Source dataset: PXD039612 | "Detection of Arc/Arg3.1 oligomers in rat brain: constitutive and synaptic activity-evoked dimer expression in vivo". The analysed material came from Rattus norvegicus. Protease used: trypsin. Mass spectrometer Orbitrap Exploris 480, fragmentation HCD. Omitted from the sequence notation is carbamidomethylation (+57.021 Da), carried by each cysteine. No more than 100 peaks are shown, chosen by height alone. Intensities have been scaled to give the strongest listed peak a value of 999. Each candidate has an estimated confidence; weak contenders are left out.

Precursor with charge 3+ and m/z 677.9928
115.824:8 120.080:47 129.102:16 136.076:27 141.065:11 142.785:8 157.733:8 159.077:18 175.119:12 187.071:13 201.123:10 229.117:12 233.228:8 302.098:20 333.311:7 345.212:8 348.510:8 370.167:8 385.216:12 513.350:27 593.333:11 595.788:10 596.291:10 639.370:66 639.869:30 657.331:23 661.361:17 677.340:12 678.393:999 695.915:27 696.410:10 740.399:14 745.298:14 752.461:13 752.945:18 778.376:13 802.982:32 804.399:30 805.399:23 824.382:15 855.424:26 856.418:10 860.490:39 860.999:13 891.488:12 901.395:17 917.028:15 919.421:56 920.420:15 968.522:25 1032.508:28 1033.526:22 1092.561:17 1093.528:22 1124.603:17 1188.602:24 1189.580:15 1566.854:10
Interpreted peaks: 657.331 (y5), 804.399 (y6), 919.421 (y7), 1032.508 (y8), 1188.602 (y10), 187.071 (b2), 302.098 (b3), 745.298 (b7), 901.395 (b9), 129.102 (y1-H2O), 593.333 (y5-CH4SO), 740.399 (y6-CH4SO), 855.424 (y7-CH4SO), 1124.603 (y10-CH4SO), 159.077 (a2), 120.080 (imm(F)), 136.076 (imm(Y)), 805.399 (y6 M+1), 920.420 (y7 M+1)
Likeliest peptide: GEDLDSQVGVIDFSM(ox)YLK (high, 99%)
Modified residues: oxidation on M15; Molecular formula: C89H138N20O32S; Error: +2.9 ppm; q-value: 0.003; Neutral mass: 2030.957 Da